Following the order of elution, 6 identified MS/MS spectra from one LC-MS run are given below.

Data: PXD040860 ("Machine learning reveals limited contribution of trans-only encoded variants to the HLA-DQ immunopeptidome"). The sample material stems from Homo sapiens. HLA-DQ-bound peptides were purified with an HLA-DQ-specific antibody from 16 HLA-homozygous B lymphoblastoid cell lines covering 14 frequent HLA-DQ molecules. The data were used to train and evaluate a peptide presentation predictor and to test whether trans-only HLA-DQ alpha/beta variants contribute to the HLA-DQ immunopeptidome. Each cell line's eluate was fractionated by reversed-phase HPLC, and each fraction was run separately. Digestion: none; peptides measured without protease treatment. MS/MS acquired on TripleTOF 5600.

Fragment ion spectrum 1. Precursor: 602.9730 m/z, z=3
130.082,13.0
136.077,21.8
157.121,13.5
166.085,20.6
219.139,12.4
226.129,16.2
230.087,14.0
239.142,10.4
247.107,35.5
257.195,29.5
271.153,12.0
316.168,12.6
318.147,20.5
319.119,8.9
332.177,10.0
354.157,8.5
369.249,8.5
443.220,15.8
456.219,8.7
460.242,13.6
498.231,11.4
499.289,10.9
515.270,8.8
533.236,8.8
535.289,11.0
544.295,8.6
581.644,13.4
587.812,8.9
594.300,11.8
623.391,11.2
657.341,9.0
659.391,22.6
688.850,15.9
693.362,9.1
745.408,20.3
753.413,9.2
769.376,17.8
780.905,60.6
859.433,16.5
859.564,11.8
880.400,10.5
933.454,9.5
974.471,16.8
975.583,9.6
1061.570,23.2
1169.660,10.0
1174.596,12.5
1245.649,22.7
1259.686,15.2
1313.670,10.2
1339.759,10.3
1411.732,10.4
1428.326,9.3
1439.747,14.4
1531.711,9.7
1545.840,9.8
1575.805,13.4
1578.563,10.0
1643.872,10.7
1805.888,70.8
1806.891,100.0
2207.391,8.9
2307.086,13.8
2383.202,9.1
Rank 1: VM(+15.99)ALMASLDAEKAQGQK, probability 0.99
Precursor error: -2.4 ppm
Backbone bonds with an ion: 8 of 16
Marked peaks:
130.082,13.0 = n/a
136.077,21.8 = n/a
157.121,13.5 = n/a
166.085,20.6 = n/a
219.139,12.4 = n/a
226.129,16.2 = n/a
230.087,14.0 = n/a
239.142,10.4 = n/a
247.107,35.5 = b2
257.195,29.5 = n/a
271.153,12.0 = n/a
316.168,12.6 = int(ALM)
318.147,20.5 = b3
319.119,8.9 = n/a
332.177,10.0 = n/a
354.157,8.5 = n/a
369.249,8.5 = n/a
443.220,15.8 = y4-17
456.219,8.7 = n/a
460.242,13.6 = n/a
498.231,11.4 = n/a
499.289,10.9 = n/a
515.270,8.8 = n/a
533.236,8.8 = n/a
535.289,11.0 = y10-18^2
544.295,8.6 = y10^2
581.644,13.4 = precursor-64^3
587.812,8.9 = y11^2
594.300,11.8 = n/a
623.391,11.2 = n/a
657.341,9.0 = n/a
659.391,22.6 = y6
688.850,15.9 = y13^2
693.362,9.1 = n/a
745.408,20.3 = n/a
753.413,9.2 = n/a
769.376,17.8 = n/a
780.905,60.6 = y15^2
859.433,16.5 = n/a
859.564,11.8 = n/a
880.400,10.5 = n/a
933.454,9.5 = n/a
974.471,16.8 = y9
975.583,9.6 = n/a
1061.570,23.2 = n/a
1169.660,10.0 = n/a
1174.596,12.5 = y11
1245.649,22.7 = y12
1259.686,15.2 = n/a
1313.670,10.2 = n/a
1339.759,10.3 = n/a
1411.732,10.4 = b14-64
1428.326,9.3 = n/a
1439.747,14.4 = n/a
1531.711,9.7 = n/a
1545.840,9.8 = n/a
1575.805,13.4 = n/a
1578.563,10.0 = n/a
1643.872,10.7 = n/a
1805.888,70.8 = n/a
1806.891,100.0 = n/a
2207.391,8.9 = n/a
2307.086,13.8 = n/a
2383.202,9.1 = n/a

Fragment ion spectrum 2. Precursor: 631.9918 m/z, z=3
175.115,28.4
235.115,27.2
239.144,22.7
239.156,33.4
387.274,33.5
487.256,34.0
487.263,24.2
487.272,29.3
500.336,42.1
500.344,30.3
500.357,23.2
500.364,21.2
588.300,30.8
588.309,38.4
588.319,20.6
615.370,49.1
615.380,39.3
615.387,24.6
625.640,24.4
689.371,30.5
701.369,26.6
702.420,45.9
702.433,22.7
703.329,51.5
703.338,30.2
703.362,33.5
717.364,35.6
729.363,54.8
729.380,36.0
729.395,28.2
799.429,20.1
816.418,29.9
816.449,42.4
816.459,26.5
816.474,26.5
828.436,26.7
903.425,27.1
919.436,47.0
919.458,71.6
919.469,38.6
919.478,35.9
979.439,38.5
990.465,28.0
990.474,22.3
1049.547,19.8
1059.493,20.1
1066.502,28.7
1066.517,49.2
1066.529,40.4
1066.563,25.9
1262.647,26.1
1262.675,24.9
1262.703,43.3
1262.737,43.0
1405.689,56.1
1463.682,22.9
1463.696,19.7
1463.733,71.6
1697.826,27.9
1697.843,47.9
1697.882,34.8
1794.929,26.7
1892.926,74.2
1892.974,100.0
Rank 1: VPPHPQTAFCNSDLVIR, probability 0.99
Precursor error: -1.7 ppm
Backbone bonds with an ion: 9 of 16
Marked peaks:
175.115,28.4 = n/a
235.115,27.2 = n/a
239.144,22.7 = n/a
239.156,33.4 = n/a
387.274,33.5 = y3
487.256,34.0 = n/a
487.263,24.2 = n/a
487.272,29.3 = n/a
500.336,42.1 = n/a
500.344,30.3 = n/a
500.357,23.2 = y4
500.364,21.2 = n/a
588.300,30.8 = n/a
588.309,38.4 = n/a
588.319,20.6 = n/a
615.370,49.1 = n/a
615.380,39.3 = y5
615.387,24.6 = n/a
625.640,24.4 = n/a
689.371,30.5 = n/a
701.369,26.6 = n/a
702.420,45.9 = y6
702.433,22.7 = n/a
703.329,51.5 = n/a
703.338,30.2 = n/a
703.362,33.5 = n/a
717.364,35.6 = n/a
729.363,54.8 = n/a
729.380,36.0 = n/a
729.395,28.2 = n/a
799.429,20.1 = y7-17
816.418,29.9 = n/a
816.449,42.4 = n/a
816.459,26.5 = y7
816.474,26.5 = n/a
828.436,26.7 = b8
903.425,27.1 = n/a
919.436,47.0 = n/a
919.458,71.6 = n/a
919.469,38.6 = y8
919.478,35.9 = n/a
979.439,38.5 = n/a
990.465,28.0 = n/a
990.474,22.3 = n/a
1049.547,19.8 = n/a
1059.493,20.1 = n/a
1066.502,28.7 = n/a
1066.517,49.2 = n/a
1066.529,40.4 = y9
1066.563,25.9 = n/a
1262.647,26.1 = n/a
1262.675,24.9 = n/a
1262.703,43.3 = n/a
1262.737,43.0 = n/a
1405.689,56.1 = n/a
1463.682,22.9 = n/a
1463.696,19.7 = n/a
1463.733,71.6 = y13
1697.826,27.9 = n/a
1697.843,47.9 = y15
1697.882,34.8 = n/a
1794.929,26.7 = n/a
1892.926,74.2 = n/a
1892.974,100.0 = n/a

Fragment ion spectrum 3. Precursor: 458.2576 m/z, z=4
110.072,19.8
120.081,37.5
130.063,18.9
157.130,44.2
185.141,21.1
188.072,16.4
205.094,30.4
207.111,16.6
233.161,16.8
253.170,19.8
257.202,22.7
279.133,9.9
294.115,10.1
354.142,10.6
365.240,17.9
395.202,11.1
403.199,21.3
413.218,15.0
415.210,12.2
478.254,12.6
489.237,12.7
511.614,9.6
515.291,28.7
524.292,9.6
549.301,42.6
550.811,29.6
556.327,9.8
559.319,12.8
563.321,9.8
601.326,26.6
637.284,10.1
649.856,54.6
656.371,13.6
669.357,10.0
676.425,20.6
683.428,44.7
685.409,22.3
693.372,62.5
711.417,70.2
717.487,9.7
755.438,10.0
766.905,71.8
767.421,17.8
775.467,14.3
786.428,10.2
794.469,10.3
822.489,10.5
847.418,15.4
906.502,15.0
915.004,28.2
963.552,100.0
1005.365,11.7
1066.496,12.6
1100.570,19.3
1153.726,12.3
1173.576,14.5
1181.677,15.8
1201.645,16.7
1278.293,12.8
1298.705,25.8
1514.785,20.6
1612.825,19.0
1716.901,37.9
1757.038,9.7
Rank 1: IAIFSPTHGMVIRKPY, probability 0.99
Precursor error: -0.5 ppm
Backbone bonds with an ion: 12 of 15
Marked peaks:
110.072,19.8 = imm(H)
120.081,37.5 = imm(F)
130.063,18.9 = n/a
157.130,44.2 = n/a
185.141,21.1 = n/a
188.072,16.4 = n/a
205.094,30.4 = n/a
207.111,16.6 = n/a
233.161,16.8 = n/a
253.170,19.8 = n/a
257.202,22.7 = n/a
279.133,9.9 = y2
294.115,10.1 = n/a
354.142,10.6 = n/a
365.240,17.9 = n/a
395.202,11.1 = n/a
403.199,21.3 = n/a
413.218,15.0 = n/a
415.210,12.2 = n/a
478.254,12.6 = n/a
489.237,12.7 = n/a
511.614,9.6 = y13^3
515.291,28.7 = n/a
524.292,9.6 = n/a
549.301,42.6 = y14^3
550.811,29.6 = y9^2
556.327,9.8 = n/a
559.319,12.8 = n/a
563.321,9.8 = y4
601.326,26.6 = y10^2
637.284,10.1 = n/a
649.856,54.6 = y11^2
656.371,13.6 = n/a
669.357,10.0 = n/a
676.425,20.6 = y5
683.428,44.7 = n/a
685.409,22.3 = n/a
693.372,62.5 = y12^2
711.417,70.2 = n/a
717.487,9.7 = n/a
755.438,10.0 = n/a
766.905,71.8 = y13^2
767.421,17.8 = n/a
775.467,14.3 = y6
786.428,10.2 = n/a
794.469,10.3 = n/a
822.489,10.5 = n/a
847.418,15.4 = n/a
906.502,15.0 = n/a
915.004,28.2 = n/a
963.552,100.0 = y8
1005.365,11.7 = n/a
1066.496,12.6 = n/a
1100.570,19.3 = n/a
1153.726,12.3 = n/a
1173.576,14.5 = n/a
1181.677,15.8 = n/a
1201.645,16.7 = y10
1278.293,12.8 = n/a
1298.705,25.8 = y11
1514.785,20.6 = y13-18
1612.825,19.0 = n/a
1716.901,37.9 = y15
1757.038,9.7 = n/a

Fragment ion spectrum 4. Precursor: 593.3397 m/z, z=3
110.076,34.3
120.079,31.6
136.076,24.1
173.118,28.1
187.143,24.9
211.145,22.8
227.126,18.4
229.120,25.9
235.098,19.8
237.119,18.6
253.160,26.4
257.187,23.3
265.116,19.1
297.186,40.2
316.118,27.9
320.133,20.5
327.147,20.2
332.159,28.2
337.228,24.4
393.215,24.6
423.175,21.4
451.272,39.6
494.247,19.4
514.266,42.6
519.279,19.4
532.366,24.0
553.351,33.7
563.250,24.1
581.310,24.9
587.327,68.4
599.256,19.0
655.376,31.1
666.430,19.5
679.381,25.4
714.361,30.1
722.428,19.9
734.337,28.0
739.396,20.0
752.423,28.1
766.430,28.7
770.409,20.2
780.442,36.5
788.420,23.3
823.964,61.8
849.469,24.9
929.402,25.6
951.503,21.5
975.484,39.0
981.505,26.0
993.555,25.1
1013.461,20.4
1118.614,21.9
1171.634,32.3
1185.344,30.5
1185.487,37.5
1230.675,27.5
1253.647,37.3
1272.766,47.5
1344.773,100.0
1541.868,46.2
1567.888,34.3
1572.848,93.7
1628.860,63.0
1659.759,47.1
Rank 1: LPVSRIKTYTITEGSL, probability 0.90
Precursor error: -0.7 ppm
Backbone bonds with an ion: 6 of 15
Marked peaks:
110.076,34.3 = n/a
120.079,31.6 = n/a
136.076,24.1 = imm(Y)
173.118,28.1 = n/a
187.143,24.9 = n/a
211.145,22.8 = b2
227.126,18.4 = n/a
229.120,25.9 = n/a
235.098,19.8 = n/a
237.119,18.6 = n/a
253.160,26.4 = n/a
257.187,23.3 = n/a
265.116,19.1 = n/a
297.186,40.2 = n/a
316.118,27.9 = n/a
320.133,20.5 = n/a
327.147,20.2 = n/a
332.159,28.2 = n/a
337.228,24.4 = n/a
393.215,24.6 = n/a
423.175,21.4 = n/a
451.272,39.6 = n/a
494.247,19.4 = n/a
514.266,42.6 = n/a
519.279,19.4 = n/a
532.366,24.0 = n/a
553.351,33.7 = b5
563.250,24.1 = n/a
581.310,24.9 = n/a
587.327,68.4 = precursor-18^3
599.256,19.0 = n/a
655.376,31.1 = n/a
666.430,19.5 = b6
679.381,25.4 = n/a
714.361,30.1 = n/a
722.428,19.9 = n/a
734.337,28.0 = n/a
739.396,20.0 = n/a
752.423,28.1 = n/a
766.430,28.7 = n/a
770.409,20.2 = n/a
780.442,36.5 = b14^2
788.420,23.3 = n/a
823.964,61.8 = b15^2
849.469,24.9 = n/a
929.402,25.6 = n/a
951.503,21.5 = n/a
975.484,39.0 = n/a
981.505,26.0 = n/a
993.555,25.1 = n/a
1013.461,20.4 = n/a
1118.614,21.9 = n/a
1171.634,32.3 = n/a
1185.344,30.5 = n/a
1185.487,37.5 = n/a
1230.675,27.5 = n/a
1253.647,37.3 = n/a
1272.766,47.5 = b11
1344.773,100.0 = n/a
1541.868,46.2 = b14-18
1567.888,34.3 = y14
1572.848,93.7 = n/a
1628.860,63.0 = n/a
1659.759,47.1 = n/a

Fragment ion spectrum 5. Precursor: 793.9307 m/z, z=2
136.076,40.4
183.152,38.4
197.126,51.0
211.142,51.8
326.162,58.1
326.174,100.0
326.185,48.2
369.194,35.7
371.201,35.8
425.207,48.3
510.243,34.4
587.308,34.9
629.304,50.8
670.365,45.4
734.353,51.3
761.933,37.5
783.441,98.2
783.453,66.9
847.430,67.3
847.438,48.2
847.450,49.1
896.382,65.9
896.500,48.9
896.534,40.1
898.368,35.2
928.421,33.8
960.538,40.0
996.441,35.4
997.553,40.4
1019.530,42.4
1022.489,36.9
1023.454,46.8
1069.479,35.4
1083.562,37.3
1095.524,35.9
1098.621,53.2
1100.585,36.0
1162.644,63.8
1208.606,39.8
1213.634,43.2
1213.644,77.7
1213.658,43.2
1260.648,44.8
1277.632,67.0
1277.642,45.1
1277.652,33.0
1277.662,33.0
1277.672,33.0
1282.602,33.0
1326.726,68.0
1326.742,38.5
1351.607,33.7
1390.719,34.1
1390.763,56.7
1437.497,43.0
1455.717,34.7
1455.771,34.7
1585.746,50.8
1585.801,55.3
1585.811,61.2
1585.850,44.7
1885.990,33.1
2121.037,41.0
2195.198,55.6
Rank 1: VPIDTTIIM(+15.99)NGRQI, probability 0.90
Precursor error: -1.8 ppm
Backbone bonds with an ion: 7 of 13
Marked peaks:
136.076,40.4 = n/a
183.152,38.4 = n/a
197.126,51.0 = b2
211.142,51.8 = n/a
326.162,58.1 = n/a
326.174,100.0 = n/a
326.185,48.2 = n/a
369.194,35.7 = n/a
371.201,35.8 = n/a
425.207,48.3 = n/a
510.243,34.4 = n/a
587.308,34.9 = n/a
629.304,50.8 = n/a
670.365,45.4 = y6-64
734.353,51.3 = y6
761.933,37.5 = precursor-64^2
783.441,98.2 = n/a
783.453,66.9 = y7-64
847.430,67.3 = n/a
847.438,48.2 = n/a
847.450,49.1 = y7
896.382,65.9 = n/a
896.500,48.9 = n/a
896.534,40.1 = y8-64
898.368,35.2 = n/a
928.421,33.8 = n/a
960.538,40.0 = y8
996.441,35.4 = n/a
997.553,40.4 = n/a
1019.530,42.4 = n/a
1022.489,36.9 = n/a
1023.454,46.8 = n/a
1069.479,35.4 = n/a
1083.562,37.3 = n/a
1095.524,35.9 = n/a
1098.621,53.2 = n/a
1100.585,36.0 = n/a
1162.644,63.8 = y10
1208.606,39.8 = n/a
1213.634,43.2 = n/a
1213.644,77.7 = n/a
1213.658,43.2 = y11-64
1260.648,44.8 = y11-17
1277.632,67.0 = n/a
1277.642,45.1 = n/a
1277.652,33.0 = y11
1277.662,33.0 = n/a
1277.672,33.0 = n/a
1282.602,33.0 = n/a
1326.726,68.0 = n/a
1326.742,38.5 = y12-64
1351.607,33.7 = n/a
1390.719,34.1 = y12
1390.763,56.7 = n/a
1437.497,43.0 = n/a
1455.717,34.7 = n/a
1455.771,34.7 = b13
1585.746,50.8 = n/a
1585.801,55.3 = n/a
1585.811,61.2 = n/a
1585.850,44.7 = n/a
1885.990,33.1 = n/a
2121.037,41.0 = n/a
2195.198,55.6 = n/a

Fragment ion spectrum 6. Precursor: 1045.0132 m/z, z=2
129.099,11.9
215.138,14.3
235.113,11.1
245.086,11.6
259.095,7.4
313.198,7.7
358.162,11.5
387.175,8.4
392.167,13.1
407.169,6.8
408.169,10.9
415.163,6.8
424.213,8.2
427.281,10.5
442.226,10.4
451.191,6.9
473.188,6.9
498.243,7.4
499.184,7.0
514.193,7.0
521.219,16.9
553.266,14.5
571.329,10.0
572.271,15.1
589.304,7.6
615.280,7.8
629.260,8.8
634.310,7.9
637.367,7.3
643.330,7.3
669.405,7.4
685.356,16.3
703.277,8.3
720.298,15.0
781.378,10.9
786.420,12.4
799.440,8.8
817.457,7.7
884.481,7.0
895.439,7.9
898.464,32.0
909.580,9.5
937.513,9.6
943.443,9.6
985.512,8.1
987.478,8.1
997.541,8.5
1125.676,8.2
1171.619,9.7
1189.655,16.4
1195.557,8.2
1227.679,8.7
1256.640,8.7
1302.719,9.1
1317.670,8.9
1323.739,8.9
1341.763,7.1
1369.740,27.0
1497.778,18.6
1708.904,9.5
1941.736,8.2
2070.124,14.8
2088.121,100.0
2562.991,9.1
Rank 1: GQEEKAGVVSTGLIQNGDWT, probability 0.90
Precursor error: -0.2 ppm
Backbone bonds with an ion: 6 of 19
Marked peaks:
129.099,11.9 = n/a
215.138,14.3 = n/a
235.113,11.1 = n/a
245.086,11.6 = n/a
259.095,7.4 = n/a
313.198,7.7 = n/a
358.162,11.5 = n/a
387.175,8.4 = n/a
392.167,13.1 = n/a
407.169,6.8 = n/a
408.169,10.9 = n/a
415.163,6.8 = n/a
424.213,8.2 = n/a
427.281,10.5 = n/a
442.226,10.4 = n/a
451.191,6.9 = n/a
473.188,6.9 = n/a
498.243,7.4 = n/a
499.184,7.0 = n/a
514.193,7.0 = n/a
521.219,16.9 = n/a
553.266,14.5 = n/a
571.329,10.0 = n/a
572.271,15.1 = b5
589.304,7.6 = n/a
615.280,7.8 = n/a
629.260,8.8 = n/a
634.310,7.9 = n/a
637.367,7.3 = n/a
643.330,7.3 = n/a
669.405,7.4 = n/a
685.356,16.3 = b14^2
703.277,8.3 = y6-17
720.298,15.0 = y6
781.378,10.9 = b8-18
786.420,12.4 = n/a
799.440,8.8 = n/a
817.457,7.7 = n/a
884.481,7.0 = n/a
895.439,7.9 = n/a
898.464,32.0 = b9
909.580,9.5 = n/a
937.513,9.6 = n/a
943.443,9.6 = n/a
985.512,8.1 = b10
987.478,8.1 = n/a
997.541,8.5 = n/a
1125.676,8.2 = n/a
1171.619,9.7 = n/a
1189.655,16.4 = n/a
1195.557,8.2 = n/a
1227.679,8.7 = n/a
1256.640,8.7 = b13
1302.719,9.1 = n/a
1317.670,8.9 = n/a
1323.739,8.9 = n/a
1341.763,7.1 = n/a
1369.740,27.0 = b14
1497.778,18.6 = b15
1708.904,9.5 = n/a
1941.736,8.2 = n/a
2070.124,14.8 = n/a
2088.121,100.0 = n/a
2562.991,9.1 = n/a